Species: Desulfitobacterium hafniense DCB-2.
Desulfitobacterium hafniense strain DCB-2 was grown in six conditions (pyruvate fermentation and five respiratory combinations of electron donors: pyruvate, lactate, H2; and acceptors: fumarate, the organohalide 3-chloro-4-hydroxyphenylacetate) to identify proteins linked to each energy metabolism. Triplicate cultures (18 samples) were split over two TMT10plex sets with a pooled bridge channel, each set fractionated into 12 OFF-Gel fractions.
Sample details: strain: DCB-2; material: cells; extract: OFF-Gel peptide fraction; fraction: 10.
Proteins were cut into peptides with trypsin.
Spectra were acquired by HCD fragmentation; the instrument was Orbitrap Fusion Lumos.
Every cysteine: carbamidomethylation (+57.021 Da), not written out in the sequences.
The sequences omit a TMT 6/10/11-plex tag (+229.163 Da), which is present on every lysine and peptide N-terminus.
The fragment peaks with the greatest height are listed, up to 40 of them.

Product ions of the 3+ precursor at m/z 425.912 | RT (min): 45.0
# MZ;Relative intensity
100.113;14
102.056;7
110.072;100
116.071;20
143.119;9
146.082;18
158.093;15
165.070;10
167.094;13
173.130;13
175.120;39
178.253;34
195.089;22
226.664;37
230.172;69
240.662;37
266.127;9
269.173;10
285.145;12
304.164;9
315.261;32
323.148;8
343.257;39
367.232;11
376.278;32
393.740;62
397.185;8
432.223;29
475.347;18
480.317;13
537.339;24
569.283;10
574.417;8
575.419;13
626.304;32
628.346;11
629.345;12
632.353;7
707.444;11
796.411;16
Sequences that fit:
1) IHGLGHQER 99%
Calculated mass: 1274.7047 Da | Intensity explained: 62% | Bonds covered: 8 of 8 | Protein match: Ppx/GppA phosphatase (Dhaf_2106, B8FS04) | Observed mass: 1274.714 Da | Residues whose order the peaks leave open: none
Fragment ions: 175.120 -> y1 | 304.164 -> y2 | 432.223 -> y3 | 569.283 -> y4 | 285.145 -> y4++ | 626.304 -> y5 | 796.411 -> y7 | 343.257 -> b1 | 480.317 -> b2 | 240.662 -> b2++ | 537.339 -> b3 | 269.173 -> b3++ | 707.444 -> b5 | 158.093 -> y1-NH3 | 315.261 -> a1 | 167.094 -> int. HG-CO | 195.089 -> int. HG | 266.127 -> int. HQ | 323.148 -> int. GHQ | 102.056 -> imm. E | 110.072 -> imm. H | 230.172 -> cleaved tag